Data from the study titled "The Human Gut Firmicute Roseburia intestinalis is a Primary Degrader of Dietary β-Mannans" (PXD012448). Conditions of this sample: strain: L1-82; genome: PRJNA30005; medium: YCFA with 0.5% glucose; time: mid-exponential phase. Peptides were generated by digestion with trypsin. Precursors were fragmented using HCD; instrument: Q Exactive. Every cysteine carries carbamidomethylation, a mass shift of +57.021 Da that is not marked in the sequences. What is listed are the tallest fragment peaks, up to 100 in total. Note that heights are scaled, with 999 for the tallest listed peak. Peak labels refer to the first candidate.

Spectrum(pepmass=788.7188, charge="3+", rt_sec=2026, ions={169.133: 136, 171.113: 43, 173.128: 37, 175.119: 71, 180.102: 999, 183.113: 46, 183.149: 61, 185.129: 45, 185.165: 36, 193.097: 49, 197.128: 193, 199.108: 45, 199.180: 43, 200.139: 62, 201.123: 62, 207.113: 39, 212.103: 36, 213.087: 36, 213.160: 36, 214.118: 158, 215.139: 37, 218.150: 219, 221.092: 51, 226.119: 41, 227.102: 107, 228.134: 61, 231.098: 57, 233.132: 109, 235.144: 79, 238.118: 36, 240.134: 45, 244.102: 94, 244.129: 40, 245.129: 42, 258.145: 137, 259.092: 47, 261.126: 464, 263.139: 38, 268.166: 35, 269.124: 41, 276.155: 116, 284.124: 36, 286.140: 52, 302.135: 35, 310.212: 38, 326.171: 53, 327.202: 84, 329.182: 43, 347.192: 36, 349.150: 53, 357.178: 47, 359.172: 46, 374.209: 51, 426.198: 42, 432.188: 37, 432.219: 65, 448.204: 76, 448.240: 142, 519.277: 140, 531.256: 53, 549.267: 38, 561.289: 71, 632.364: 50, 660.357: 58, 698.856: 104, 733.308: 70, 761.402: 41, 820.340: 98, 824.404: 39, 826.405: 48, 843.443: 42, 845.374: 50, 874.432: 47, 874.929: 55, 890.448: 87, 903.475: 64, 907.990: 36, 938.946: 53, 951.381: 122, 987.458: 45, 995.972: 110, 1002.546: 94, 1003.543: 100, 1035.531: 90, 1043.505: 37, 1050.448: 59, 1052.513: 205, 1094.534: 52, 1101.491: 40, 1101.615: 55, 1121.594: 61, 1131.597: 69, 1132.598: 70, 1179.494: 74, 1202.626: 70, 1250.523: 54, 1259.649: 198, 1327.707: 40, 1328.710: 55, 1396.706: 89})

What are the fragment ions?
218.150 (y2), 347.192 (y3), 448.240 (y4), 519.277 (y5), 632.364 (y6), 761.402 (y7), 890.448 (y8), 1131.597 (y11), 1202.626 (y12), 1259.649 (y13), 1396.706 (y14), 698.856 (y14++), 874.432 (y17++), 938.946 (y18++), 995.972 (y19++), 1052.513 (y20++), 261.126 (b2), 374.209 (b3), 200.139 (y2-H2O), 201.123 (y2-NH3), 329.182 (y3-H2O), 987.458 (y19-NH3++), 1043.505 (y20-H2O++), 197.128 (b2-CH4SO), 310.212 (b3-CH4SO), 233.132 (a2), 284.124 (internal ATE-H2O), 302.135 (internal ATE), 357.178 (internal LNE), 874.929 (y17++ isotope), 1132.598 (y11 isotope)

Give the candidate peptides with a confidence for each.
IM(ox)LNETSYHGAGAIEEIATEAK
ID confidence: confident

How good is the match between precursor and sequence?
With a calculated m/z of 788.7178, the error comes to +1.3 ppm.

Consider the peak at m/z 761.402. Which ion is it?
m/z 761.402 corresponds to y7, i.e. the last 7 residues (EIATEAK), charge 1+.

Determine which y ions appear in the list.
y2, y3, y4, y5, y6, y7, y8, y11, y12, y13, y14, y17, y18, y19 and y20.